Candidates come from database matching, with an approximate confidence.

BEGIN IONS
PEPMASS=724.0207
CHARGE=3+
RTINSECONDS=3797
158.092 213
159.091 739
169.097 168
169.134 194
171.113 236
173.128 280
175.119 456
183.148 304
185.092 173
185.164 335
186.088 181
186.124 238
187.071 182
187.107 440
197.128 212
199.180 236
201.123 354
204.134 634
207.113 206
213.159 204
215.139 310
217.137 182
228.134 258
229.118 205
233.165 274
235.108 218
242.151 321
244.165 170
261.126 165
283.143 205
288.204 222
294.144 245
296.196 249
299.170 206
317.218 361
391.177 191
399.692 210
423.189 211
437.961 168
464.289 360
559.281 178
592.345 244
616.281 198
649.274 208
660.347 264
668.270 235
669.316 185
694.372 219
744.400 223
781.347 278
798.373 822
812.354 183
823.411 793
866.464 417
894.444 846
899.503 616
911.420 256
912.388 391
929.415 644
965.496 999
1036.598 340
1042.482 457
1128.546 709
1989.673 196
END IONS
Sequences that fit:
#1 IQGQNQEMLYAACQQFLGK (99%)
Modifications: none
Elemental formula: C94H148N26O29S2
Calculated mass: 2169.0347 Da
Mass error: +2.6 ppm
Measured neutral mass: 2169.040 Da
Fragment ions:
m/z 158.092: internal-QG-CO
m/z 171.113: internal-LG
m/z 186.088: internal-QG
m/z 186.124: y2-H2O
m/z 187.107: y2-NH3
m/z 204.134: y2
m/z 207.113: internal-YA-CO
m/z 235.108: internal-YA
m/z 242.151: b2
m/z 299.170: b3
m/z 317.218: y3
m/z 464.289: y4
m/z 592.345: y5
m/z 781.347: b7-NH3
m/z 798.373: b7
m/z 823.411: y7
m/z 894.444: y8
m/z 912.388: b8-NH3
m/z 929.415: b8
m/z 965.496: y9
m/z 1042.482: b9
m/z 1128.546: y10

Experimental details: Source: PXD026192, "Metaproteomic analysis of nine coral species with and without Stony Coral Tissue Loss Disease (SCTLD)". Proteins were proteolysed with trypsin. Data were collected on Orbitrap Fusion Lumos.